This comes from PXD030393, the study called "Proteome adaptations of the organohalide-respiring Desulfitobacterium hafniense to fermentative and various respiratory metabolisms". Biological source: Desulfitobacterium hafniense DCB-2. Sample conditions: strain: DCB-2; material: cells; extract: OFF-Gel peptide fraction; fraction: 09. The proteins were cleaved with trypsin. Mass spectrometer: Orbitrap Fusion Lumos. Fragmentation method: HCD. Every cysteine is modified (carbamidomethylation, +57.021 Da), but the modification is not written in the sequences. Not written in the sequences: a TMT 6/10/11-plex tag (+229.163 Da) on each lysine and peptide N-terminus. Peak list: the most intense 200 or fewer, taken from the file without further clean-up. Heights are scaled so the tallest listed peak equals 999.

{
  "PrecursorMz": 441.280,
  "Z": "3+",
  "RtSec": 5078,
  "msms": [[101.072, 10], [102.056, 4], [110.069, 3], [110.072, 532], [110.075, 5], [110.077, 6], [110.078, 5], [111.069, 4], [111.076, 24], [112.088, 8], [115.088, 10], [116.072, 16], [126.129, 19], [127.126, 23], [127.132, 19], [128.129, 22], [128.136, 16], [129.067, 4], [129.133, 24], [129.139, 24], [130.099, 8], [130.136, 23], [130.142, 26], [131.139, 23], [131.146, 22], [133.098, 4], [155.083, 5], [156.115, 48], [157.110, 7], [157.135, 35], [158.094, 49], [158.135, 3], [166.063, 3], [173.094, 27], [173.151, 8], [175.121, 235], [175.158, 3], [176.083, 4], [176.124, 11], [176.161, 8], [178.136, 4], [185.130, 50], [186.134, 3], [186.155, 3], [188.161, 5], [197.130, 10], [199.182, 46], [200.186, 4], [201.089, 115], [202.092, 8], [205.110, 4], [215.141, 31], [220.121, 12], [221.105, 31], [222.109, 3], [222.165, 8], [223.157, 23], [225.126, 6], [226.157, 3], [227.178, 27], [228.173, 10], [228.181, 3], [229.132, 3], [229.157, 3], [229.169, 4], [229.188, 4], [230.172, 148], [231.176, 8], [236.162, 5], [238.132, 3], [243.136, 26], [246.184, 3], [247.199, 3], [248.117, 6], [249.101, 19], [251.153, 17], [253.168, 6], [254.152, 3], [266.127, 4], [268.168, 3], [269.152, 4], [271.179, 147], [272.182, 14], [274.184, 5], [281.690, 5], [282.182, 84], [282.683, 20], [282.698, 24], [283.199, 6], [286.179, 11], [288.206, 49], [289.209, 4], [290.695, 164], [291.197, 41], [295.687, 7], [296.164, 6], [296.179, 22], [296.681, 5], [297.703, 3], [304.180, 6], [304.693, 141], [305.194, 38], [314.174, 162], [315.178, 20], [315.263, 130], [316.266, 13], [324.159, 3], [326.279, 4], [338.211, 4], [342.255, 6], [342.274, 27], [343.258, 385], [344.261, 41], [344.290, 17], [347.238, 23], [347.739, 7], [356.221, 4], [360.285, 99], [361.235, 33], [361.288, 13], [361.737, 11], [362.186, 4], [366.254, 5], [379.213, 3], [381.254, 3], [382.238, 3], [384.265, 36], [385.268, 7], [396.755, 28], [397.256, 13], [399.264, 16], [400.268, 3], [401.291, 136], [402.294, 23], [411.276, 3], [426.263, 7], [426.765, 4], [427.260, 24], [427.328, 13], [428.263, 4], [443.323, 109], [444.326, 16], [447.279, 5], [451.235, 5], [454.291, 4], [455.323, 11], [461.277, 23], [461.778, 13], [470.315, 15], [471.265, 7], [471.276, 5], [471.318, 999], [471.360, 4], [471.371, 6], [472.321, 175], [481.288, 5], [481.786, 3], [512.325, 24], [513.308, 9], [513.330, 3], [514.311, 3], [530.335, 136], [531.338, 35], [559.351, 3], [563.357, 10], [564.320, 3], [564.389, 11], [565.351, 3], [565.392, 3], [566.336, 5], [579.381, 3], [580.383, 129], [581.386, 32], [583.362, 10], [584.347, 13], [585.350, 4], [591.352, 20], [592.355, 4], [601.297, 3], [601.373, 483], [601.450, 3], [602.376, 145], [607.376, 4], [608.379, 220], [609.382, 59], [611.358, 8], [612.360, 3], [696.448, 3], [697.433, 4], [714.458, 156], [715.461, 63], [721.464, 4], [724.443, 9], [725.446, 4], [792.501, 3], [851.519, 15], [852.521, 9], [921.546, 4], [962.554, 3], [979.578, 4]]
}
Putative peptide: IQHLAEIIR 99%
PTMs: only the fixed ones
Elemental formula: C57[13C]4H105N16[15N]O15
Intensity explained: 85%
Bonds covered: 8 of 8
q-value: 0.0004
Source protein: Beta-lactamase domain protein (Dhaf_2788, B8FX93)
Protein positions: 226-234
Organism: Desulfitobacterium hafniense
Identified fragments:
471.318: b(2)
110.072: imm H
601.373: y(5)
343.258: b(1)
175.121: y(1)
608.379: b(3)
472.321: b(2) isotope
314.174: internal-LAE
714.458: y(6)
230.172: tag ion
271.179: y(2)-NH3
602.376: y(5) isotope
304.693: b(3) 2+
401.291: y(3)
530.335: y(4)
315.263: a(1)
580.383: a(3)
201.089: internal-AE
443.323: a(2)
715.461: y(6) isotope
609.382: b(3) isotope
185.130: internal-LA
288.206: y(2)
158.094: y(1)-NH3
199.182: internal-II-CO
344.261: b(1) isotope
305.194: b(3) 2+ isotope
384.265: y(3)-NH3
157.135: internal-LA-CO
531.338: y(4) isotope
361.235: b(4) 2+
581.386: a(3) isotope
215.141: internal-EI-CO
396.755: b(5) 2+
227.178: internal-II
173.094: internal-AE-CO
243.136: internal-EI
130.142: reporter
512.325: y(4)-H2O
427.260: internal-LAEI
129.133: reporter
129.139: reporter
127.126: reporter
402.294: y(3) isotope
461.277: b(6) 2+
131.139: reporter
130.136: reporter
223.157: internal-HL-CO
128.129: reporter
296.179: b(3)-NH3 2+
131.146: reporter
315.178: internal-LAE isotope
591.352: b(3)-NH3
126.129: reporter
127.132: reporter
251.153: internal-HL
128.136: reporter
444.326: a(2) isotope
851.519: y(7)
272.182: y(2)-NH3 isotope
316.266: a(1) isotope
461.778: b(6) 2+ isotope
397.256: b(5) 2+ isotope
584.347: y(5)-NH3
176.124: y(1) isotope
361.737: b(4) 2+ isotope
583.362: y(5)-H2O
101.072: imm Q
513.308: y(4)-NH3
852.521: y(7) isotope
112.088: imm R-NH3
231.176: tag ion isotope
202.092: internal-AE isotope
426.263: y(7) 2+
295.687: b(3)-H2O 2+
157.110: y(1)-H2O
385.268: y(3)-NH3 isotope
296.164: internal-LAE-H2O
225.126: internal-EI-H2O
451.235: internal-HLAE
296.681: b(3)-NH3 2+ isotope
481.288: y(8)-H2O 2+
592.355: b(3)-NH3 isotope
289.209: y(2) isotope
979.578: y(8)
200.186: internal-II-CO isotope
721.464: b(4)
585.350: y(5)-NH3 isotope
428.263: internal-LAEI isotope
102.056: imm E
356.221: internal-EII
426.765: y(7) 2+ isotope
697.433: y(6)-NH3
921.546: b(6)
454.291: b(2)-NH3
266.127: internal-QH
338.211: internal-EII-H2O
186.134: internal-LA isotope
238.132: internal-QH-CO
513.330: y(4)-H2O isotope
565.351: b(8)-H2O 2+
696.448: y(6)-H2O
379.213: internal-QHL
514.311: y(4)-NH3 isotope
792.501: b(5)
962.554: y(8)-NH3
481.786: y(8)-H2O 2+ isotope
228.181: internal-II isotope